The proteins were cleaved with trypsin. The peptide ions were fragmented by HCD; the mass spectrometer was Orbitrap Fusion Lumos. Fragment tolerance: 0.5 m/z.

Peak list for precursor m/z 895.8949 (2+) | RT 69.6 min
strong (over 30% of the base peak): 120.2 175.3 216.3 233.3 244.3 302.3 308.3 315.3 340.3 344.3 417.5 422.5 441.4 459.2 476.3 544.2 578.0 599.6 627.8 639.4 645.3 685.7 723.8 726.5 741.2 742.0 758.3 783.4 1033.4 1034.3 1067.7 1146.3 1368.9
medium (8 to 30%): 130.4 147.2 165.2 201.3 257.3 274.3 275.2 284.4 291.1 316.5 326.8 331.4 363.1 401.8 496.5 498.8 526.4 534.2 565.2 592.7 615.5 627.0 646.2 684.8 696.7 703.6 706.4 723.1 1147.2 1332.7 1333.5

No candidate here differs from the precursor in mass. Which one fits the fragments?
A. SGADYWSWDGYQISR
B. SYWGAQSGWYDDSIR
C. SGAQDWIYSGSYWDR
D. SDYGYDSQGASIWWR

(C)

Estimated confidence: 99%
What each peak is:
y(1): 175.3
b(3): 216.3
b(4): 344.3
b(5)-H2O: 441.4
b(5): 459.2
y(3): 476.3
y(4): 639.4
b(6): 645.3
b(6) M+1: 646.2
y(5): 726.5
b(7): 758.3
y(6): 783.4
y(8): 1033.4
y(8) M+1: 1034.3
y(9): 1146.3
y(9) M+1: 1147.2
y(10): 1332.7